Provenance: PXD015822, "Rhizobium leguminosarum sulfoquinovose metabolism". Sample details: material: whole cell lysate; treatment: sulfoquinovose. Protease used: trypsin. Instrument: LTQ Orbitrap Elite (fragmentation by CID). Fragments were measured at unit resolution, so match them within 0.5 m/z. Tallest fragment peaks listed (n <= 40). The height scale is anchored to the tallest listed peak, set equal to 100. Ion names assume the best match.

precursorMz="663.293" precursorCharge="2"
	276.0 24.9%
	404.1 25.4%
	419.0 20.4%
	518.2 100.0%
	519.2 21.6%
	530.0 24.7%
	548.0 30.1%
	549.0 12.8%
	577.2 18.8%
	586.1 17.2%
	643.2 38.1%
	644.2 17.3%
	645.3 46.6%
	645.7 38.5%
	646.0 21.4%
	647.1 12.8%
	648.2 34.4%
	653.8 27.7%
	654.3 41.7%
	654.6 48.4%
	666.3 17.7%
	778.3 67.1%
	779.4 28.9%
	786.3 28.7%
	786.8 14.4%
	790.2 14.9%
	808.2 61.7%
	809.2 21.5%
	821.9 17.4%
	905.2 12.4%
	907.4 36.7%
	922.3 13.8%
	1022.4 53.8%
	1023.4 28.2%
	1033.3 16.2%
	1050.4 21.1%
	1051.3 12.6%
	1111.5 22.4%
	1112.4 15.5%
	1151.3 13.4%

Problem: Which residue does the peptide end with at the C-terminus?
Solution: Arginine, R.

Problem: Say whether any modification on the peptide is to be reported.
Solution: No modification to report.

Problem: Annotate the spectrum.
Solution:
y4 518.2
y6 778.3
b7 808.2
y8 1022.4
precursor-H2O 2+ 654.6
b6-H2O 643.2
y7 907.4
b5 548.0
y6 13C 779.4
y8 13C 1023.4
y3 404.1
a3 276.0
b5-H2O 530.0
y4 13C 519.2
b7 13C 809.2
b9 1050.4
b4 419.0
y9 2+ 577.2
b6-H2O 13C 644.2
b9-NH3 1033.3
b7-H2O 790.2
b8 922.3
b10 1151.3
b5 13C 549.0
b9 13C 1051.3
b8-NH3 905.2

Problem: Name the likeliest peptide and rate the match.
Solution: DGMDELFNQTR (99%)